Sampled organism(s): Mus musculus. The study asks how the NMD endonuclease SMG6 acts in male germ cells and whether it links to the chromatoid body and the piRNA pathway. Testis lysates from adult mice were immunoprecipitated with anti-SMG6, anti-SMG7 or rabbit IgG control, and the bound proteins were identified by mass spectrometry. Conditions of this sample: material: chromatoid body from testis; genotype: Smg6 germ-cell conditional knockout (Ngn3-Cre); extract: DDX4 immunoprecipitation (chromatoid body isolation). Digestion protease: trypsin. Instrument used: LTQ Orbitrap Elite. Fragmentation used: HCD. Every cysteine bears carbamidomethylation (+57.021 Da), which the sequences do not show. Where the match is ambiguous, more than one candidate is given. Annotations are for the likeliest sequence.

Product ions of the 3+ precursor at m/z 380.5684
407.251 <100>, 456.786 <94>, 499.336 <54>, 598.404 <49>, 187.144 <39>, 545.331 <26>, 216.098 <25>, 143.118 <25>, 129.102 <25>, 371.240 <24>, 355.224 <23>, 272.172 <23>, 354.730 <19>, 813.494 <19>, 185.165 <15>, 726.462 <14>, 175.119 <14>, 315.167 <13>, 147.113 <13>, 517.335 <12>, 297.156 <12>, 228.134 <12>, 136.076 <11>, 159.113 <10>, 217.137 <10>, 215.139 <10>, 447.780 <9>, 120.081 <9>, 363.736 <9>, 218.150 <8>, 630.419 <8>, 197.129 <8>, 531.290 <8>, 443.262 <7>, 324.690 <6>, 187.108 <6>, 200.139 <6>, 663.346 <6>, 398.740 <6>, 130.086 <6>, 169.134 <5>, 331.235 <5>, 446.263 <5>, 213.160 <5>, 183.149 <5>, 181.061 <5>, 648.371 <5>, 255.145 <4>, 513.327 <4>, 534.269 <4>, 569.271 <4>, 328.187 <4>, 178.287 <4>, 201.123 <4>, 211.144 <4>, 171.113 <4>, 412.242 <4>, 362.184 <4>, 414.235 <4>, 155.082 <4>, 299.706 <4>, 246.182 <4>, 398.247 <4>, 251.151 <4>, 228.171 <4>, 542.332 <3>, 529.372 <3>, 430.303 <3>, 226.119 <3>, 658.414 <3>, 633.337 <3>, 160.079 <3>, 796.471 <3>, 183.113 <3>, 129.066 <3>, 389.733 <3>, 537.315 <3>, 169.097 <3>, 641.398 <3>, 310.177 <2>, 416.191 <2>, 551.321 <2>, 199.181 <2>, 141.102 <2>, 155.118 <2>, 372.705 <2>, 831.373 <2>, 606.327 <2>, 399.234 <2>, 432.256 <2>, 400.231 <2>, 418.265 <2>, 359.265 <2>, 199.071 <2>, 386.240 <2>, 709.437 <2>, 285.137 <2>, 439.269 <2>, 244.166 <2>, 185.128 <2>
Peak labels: y(1) +R (175.119) | y(2) +P (272.172) | y(3) +V (371.240) | y(4) +K (499.336) | y(5) +V (598.404) | y(5)++ (299.706) | y(6) +Q (726.462) | y(6)++ (363.736) | y(7) +S (813.494) | y(7)++ (407.251) | y(8)++ +V (456.786) | y(9)++ +I (513.327) | b(3) +GGI (228.134) | b(5) +VS (414.235) | y(2)-NH3 (255.145) | y(6)-NH3 (709.437) | y(6)-NH3++ (355.224) | y(7)-NH3 (796.471) | y(7)-H2O++ (398.247) | y(7)-NH3++ (398.740) | y(8)-H2O++ (447.780) | a(3) (200.139) | a(5) (386.240) | int(GI-CO) (143.118) | int(VS-CO) (159.113) | int(VS-H2O) (169.097) | int(VP-CO) (169.134) | int(GI) (171.113) | int(IV-CO) (185.165) | int(VS) (187.108) | int(VP) (197.129) | int(IV) (213.160) | int(SQ) (216.098) | int(VK) (228.171) | int(VSQ-H2O) (297.156) | int(VSQ) (315.167) | int(SQVK) (443.262)
Likeliest peptide: GGIVSQVKVPR
Assignment confidence: 99%
Mods: none | Precursor error: +1.0 ppm | Intensity explained: 63% | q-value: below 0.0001 | Protein match: Ubiquitin-like modifier-activating enzyme 1 Y (Uba1y, P31254) | Protein positions: 288-298 | Species: Mus musculus | Observed mass: 1138.683 Da | Residues the ladder does not order: none